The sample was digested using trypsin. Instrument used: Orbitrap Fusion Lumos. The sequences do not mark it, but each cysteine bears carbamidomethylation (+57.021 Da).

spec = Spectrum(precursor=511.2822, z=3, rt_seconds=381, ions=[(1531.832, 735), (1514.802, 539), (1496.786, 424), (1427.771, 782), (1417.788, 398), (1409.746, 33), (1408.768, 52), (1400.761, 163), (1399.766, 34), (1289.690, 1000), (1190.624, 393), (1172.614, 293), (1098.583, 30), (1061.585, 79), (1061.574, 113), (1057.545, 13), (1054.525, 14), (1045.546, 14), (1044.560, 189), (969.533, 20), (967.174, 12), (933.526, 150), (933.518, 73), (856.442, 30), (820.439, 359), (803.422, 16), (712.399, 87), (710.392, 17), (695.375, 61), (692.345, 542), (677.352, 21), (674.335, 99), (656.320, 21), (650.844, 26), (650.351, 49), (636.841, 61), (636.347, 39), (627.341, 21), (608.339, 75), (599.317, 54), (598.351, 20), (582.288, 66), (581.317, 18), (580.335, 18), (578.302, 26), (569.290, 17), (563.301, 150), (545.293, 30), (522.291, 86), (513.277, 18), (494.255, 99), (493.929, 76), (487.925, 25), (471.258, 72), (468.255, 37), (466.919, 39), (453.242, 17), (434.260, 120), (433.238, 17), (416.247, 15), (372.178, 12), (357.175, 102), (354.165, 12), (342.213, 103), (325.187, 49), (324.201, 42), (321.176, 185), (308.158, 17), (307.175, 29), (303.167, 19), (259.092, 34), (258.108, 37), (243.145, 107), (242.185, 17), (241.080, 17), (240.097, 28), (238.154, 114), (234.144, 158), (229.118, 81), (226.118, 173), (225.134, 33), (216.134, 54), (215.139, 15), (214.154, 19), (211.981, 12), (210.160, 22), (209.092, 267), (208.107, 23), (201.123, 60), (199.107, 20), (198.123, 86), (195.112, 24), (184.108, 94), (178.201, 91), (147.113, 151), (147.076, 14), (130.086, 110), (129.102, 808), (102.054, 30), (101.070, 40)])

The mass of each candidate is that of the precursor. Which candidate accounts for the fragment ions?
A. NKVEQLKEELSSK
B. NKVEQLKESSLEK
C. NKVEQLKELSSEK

Answer: A
A count of matched b and y ions gives 19 for A, 15 for B and 15 for C.

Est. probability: 0.99
Assignments:
ion	m/z
y1	147.113
y2	234.144
y3	321.176
y4	434.260
y5	563.301
y6	692.345
y7	820.439
y8	933.526
y9	1061.585
y10	1190.624
y11	1289.690
y12	1417.788
b2	243.145
b3	342.213
b4	471.258
b5	599.317
b6	712.399
b8	969.533
b9	1098.583
y1-18	129.102
y1-17	130.086
y2-18	216.134
y3-18	303.167
y4-18	416.247
y5-18	545.293
y6-18	674.335
y7-17	803.422
y9-17	1044.560
y9-18(2+)	522.291
y10-18	1172.614
y11-18(2+)	636.347
y11-17(2+)	636.841
y12-18	1399.766
y12-17	1400.761
b2-18	225.134
b2-17	226.118
b3-18	324.201
b3-17	325.187
b4-18	453.242
b5-17	582.288
b6-17	695.375
prec	1531.832
internal-LS	201.123
internal-VE	229.118
internal-EQ-18	240.097
internal-EE-18	241.080
internal-LK	242.185
internal-EQ	258.108
internal-EE	259.092
internal-EEL-18	354.165
internal-VEQ	357.175
internal-EEL	372.178
imm. Q	101.070
imm. E	102.054